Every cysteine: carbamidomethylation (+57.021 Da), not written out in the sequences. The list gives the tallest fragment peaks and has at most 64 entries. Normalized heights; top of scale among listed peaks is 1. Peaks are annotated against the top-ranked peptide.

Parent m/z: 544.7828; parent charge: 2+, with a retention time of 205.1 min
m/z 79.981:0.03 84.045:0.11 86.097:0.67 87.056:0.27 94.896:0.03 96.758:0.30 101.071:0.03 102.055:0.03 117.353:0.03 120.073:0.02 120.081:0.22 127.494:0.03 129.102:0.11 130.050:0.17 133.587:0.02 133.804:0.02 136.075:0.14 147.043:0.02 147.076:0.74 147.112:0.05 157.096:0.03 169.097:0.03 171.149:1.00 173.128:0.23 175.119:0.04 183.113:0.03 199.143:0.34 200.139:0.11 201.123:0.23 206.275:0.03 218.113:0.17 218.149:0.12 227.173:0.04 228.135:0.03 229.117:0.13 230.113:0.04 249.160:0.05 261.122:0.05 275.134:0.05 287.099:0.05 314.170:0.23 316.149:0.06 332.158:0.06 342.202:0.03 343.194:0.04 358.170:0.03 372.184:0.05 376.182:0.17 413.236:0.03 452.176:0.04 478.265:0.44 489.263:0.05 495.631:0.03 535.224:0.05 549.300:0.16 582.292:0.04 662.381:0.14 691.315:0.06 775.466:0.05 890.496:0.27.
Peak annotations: 147.076 -> y1 | 218.113 -> y2 | 275.134 -> y3 | 376.182 -> y4 | 489.263 -> y5 | 287.099 -> b3 | 130.050 -> y1-NH3 | 358.170 -> y4-H2O | 582.292 -> b6-H2O | 230.113 -> internal TGA | 343.194 -> internal ITGA | 84.045 -> imm Q-NH3 | 86.097 -> imm L/I | 87.056 -> imm N | 101.071 -> imm Q
Top candidate: GDNISLITGAQ
Confidence in the match: 0.99
Modifications: none; Formula: C45H77N13O18; Explained intensity: 34%; Precursor neutral mass: 1087.551 Da; Order not shown by the fragments: G1-N3, I4-L6

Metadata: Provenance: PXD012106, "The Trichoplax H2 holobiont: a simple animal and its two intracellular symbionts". Material from Trichoplax sp. H2 was analysed. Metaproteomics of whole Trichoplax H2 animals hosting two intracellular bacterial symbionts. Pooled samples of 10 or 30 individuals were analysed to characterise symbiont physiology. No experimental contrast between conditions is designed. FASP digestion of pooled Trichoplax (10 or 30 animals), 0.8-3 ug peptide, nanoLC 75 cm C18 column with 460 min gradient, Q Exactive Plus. Proteins were cut into peptides with trypsin. Tandem mass spectra were obtained by HCD.